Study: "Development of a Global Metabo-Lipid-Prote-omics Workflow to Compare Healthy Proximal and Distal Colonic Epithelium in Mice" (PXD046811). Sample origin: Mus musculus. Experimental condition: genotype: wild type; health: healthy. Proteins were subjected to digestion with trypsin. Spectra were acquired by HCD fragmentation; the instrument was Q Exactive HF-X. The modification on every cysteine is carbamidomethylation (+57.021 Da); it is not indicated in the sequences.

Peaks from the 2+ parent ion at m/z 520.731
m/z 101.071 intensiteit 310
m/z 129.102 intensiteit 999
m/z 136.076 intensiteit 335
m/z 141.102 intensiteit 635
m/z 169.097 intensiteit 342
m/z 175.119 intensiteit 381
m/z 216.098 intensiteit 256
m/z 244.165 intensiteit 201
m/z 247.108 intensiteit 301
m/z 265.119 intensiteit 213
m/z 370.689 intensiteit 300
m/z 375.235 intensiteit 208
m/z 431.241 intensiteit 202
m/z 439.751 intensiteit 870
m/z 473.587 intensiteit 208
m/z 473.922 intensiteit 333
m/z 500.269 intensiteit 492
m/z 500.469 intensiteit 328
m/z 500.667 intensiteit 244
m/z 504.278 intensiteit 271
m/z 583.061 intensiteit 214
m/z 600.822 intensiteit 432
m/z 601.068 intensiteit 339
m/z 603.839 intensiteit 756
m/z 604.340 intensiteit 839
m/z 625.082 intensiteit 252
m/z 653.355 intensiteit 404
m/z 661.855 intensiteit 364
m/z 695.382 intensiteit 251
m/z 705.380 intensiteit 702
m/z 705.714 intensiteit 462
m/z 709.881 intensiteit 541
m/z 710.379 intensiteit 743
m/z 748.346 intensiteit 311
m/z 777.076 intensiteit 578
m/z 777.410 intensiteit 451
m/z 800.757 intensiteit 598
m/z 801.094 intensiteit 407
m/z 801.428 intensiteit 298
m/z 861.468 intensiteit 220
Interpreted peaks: 136.076 immonium Y, 175.119 y1, 265.119 a2, 375.235 y3, 504.278 y4, 748.346 y6
Top hit: EYDEETVR
Estimated probability: 90%
Modified residues: none; Intensity explained: 10%; Bond coverage: 4 of 7; Protein match: NAD kinase 2, mitochondrial (Nadk2, Q8C5H8); Order not fixed by the main ion series: E1-Y2, D3-E4, T6-V7